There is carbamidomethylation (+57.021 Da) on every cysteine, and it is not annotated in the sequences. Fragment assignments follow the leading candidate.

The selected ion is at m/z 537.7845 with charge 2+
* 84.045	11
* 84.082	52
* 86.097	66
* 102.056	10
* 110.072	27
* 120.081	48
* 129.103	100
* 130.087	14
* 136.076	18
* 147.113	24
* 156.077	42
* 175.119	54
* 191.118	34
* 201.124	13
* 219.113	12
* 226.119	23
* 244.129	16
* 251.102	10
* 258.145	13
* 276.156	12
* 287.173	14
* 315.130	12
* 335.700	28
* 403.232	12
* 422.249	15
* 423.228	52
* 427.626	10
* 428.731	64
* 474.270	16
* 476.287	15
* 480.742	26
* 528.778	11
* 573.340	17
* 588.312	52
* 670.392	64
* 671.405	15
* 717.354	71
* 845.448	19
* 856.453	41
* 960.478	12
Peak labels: 175.119 = y1; 403.232 = y3; 474.270 = y4; 588.312 = y5; 717.354 = y6; 845.448 = y7; 423.228 = y7²⁺; 960.478 = y8; 480.742 = y8²⁺; 201.124 = a2; 315.130 = int(ENA); 84.045 = Imm-E-H2O; 84.082 = Imm-K-NH3; 86.097 = Imm-L/I; 102.056 = Imm-E
Top hit: LDKENALDR as its M+1 isotope
Confidence: 90%
Modified residues: none; Elemental formula: C44H76N14O17; Calculated monoisotopic mass: 1072.5513 Da; Intensity explained: 41%; Bonds covered: 7 of 8; Measured neutral mass: 1073.554 Da (M+1 peak); Order not shown by the fragments: L7-D8

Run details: In terms of species, the sample is from Mus musculus. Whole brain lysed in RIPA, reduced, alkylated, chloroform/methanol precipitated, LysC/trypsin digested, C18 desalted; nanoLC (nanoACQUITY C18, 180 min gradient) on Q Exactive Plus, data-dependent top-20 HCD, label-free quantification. Conditions of this sample: material: whole brain; genotype: wild type (Grb2 fl/fl control). The proteins had been digested by trypsin. Fragment spectra were generated by HCD and measured on Q Exactive Plus.